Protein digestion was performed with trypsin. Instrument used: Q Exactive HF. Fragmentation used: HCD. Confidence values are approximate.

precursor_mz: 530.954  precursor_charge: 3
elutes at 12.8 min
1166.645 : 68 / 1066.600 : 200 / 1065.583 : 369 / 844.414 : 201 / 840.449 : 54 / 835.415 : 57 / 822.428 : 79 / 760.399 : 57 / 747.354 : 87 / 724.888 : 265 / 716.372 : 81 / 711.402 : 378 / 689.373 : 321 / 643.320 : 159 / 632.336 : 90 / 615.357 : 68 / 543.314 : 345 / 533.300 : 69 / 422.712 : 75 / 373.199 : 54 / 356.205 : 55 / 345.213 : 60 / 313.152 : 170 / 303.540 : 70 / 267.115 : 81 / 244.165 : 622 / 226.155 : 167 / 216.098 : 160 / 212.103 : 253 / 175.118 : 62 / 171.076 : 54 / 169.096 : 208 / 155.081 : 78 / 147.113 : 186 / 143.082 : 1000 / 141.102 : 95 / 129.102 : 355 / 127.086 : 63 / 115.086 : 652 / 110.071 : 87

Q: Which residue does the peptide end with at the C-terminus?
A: That is lysine (K).

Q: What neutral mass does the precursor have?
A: Computed: 1589.840 Da. Method: (m/z − 1.00728) × 3.

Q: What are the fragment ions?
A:
147.113: y1 +K
244.165: y2 +P
345.213: y3 +T
543.314: y5 +PT
711.402: y7 +PA
356.205: y7^2
840.449: y8 +E
1065.583: y10 +PK
533.300: y10^2
1166.645: y11 +T
689.373: y13^2 +PN
724.888: y14^2 +A
760.399: y15^2 +A
143.082: b2 +AA
129.102: y1-H2O
226.155: y2-H2O
822.428: y8-H2O
632.336: y12-NH3^2
716.372: y14-NH3^2
115.086: a2
141.102: internal-AP-CO
169.096: internal-AP
212.103: internal-PN
216.098: internal-NT
313.152: internal-PNT

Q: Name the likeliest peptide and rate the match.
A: AAAPNTPKEPAPTTPK
Certainty: 99%
Other candidates: none